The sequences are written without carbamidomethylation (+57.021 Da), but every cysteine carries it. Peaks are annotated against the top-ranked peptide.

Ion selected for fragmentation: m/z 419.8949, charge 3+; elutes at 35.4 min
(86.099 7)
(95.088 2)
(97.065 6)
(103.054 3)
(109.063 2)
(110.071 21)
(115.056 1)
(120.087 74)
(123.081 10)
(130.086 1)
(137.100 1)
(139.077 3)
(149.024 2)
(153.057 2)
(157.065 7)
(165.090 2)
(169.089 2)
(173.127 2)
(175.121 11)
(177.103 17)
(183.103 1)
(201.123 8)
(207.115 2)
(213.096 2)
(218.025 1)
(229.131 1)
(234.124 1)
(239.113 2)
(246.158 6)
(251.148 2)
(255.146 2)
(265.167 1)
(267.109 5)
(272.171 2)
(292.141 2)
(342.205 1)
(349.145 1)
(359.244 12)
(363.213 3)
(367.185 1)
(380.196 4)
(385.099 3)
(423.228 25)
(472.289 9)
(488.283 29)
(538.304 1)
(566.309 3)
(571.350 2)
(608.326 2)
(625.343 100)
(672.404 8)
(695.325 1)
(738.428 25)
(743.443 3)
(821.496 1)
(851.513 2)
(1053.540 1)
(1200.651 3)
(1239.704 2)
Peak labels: 175.121 -> y1 | 246.158 -> y2 | 359.244 -> y3 | 488.283 -> y4 | 625.343 -> y5 | 738.428 -> y6 | 851.513 -> y7 | 1200.651 -> y10 | 229.131 -> y2-NH3 | 608.326 -> y5-NH3 | 177.103 -> a2 | 239.113 -> internal HE-CO | 267.109 -> internal HE | 342.205 -> internal DII | 380.196 -> internal IHE | 86.099 -> imm L/I | 110.071 -> imm H
Suggested sequence: GFSDIIHELAR
P(correct): 99%
PTMs: none
Mass error: +9.2 ppm
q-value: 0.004
Organism: Homo sapiens
Measured neutral mass: 1256.663 Da

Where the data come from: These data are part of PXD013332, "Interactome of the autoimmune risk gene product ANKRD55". The sample material stems from Homo sapiens. Experimental condition: strain: HEK293; material: cells; genotype: overexpression of FLAG-ANKRD55 isoform 001; extract: total protein extract, FLAG immunoprecipitate; method: nanoLC-MS/MS, LTQ Orbitrap XL, DDA CID. Protein cleavage by trypsin. Precursor fragmentation: CID.